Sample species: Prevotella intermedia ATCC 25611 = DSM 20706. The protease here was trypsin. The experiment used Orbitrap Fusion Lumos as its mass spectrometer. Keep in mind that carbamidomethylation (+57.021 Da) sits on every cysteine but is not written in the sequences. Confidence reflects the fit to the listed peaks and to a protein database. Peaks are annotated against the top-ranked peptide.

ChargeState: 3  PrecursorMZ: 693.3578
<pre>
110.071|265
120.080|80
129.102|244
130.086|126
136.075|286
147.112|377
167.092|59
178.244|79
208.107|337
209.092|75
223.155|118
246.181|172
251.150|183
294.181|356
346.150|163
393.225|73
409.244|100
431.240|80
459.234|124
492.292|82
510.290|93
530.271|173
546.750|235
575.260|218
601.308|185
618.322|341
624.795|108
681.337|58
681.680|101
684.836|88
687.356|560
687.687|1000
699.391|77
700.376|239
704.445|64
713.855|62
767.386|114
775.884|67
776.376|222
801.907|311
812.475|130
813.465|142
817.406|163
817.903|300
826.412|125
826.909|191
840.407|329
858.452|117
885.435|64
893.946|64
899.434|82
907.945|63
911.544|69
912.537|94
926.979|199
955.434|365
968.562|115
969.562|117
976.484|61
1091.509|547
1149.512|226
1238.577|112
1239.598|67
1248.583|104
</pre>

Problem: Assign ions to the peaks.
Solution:
| m/z | ion |
|---|---|
| 147.11 | y1 +K |
| 246.18 | y2 +V |
| 409.24 | y3 +Y |
| 510.29 | y4 +T |
| 840.41 | y8 |
| 955.43 | y9 +D |
| 546.75 | y10++ +H |
| 1149.51 | y11 +G |
| 575.26 | y11++ |
| 1248.58 | y12 +V |
| 624.80 | y12++ |
| 681.34 | y13++ +L |
| 801.91 | y16++ +AAV |
| 858.45 | y17++ +L |
| 926.98 | y18++ +H |
| 618.32 | y18+++ |
| 129.10 | y1-H2O |
| 130.09 | y1-NH3 |
| 208.11 | b2-H2O |
| 209.09 | b2-NH3 |
| 346.15 | b3-NH3 |
| 459.23 | b4-NH3 |
| 530.27 | b5-NH3 |
| 601.31 | b6-NH3 |
| 699.39 | b7-H2O |
| 700.38 | b7-NH3 |
| 812.48 | b8-H2O |
| 813.47 | b8-NH3 |
| 911.54 | b9-H2O |
| 968.56 | b10-H2O |
| 775.88 | b16-H2O++ |
| 776.38 | b16-NH3++ |
| 826.41 | b17-H2O++ |
| 826.91 | b17-NH3++ |
| 907.95 | b18-H2O++ |
| 687.36 | prec-H2O+++ |
| 687.69 | prec-NH3+++ |
| 223.16 | HL-CO internal |
| 251.15 | HL internal |
| 393.23 | HLAA internal |
| 110.07 | H immonium |
| 136.08 | Y immonium |
| 969.56 | b10-H2O isotope |

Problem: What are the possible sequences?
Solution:
* QPHLAAVLVGHDGGSETYVK 0.99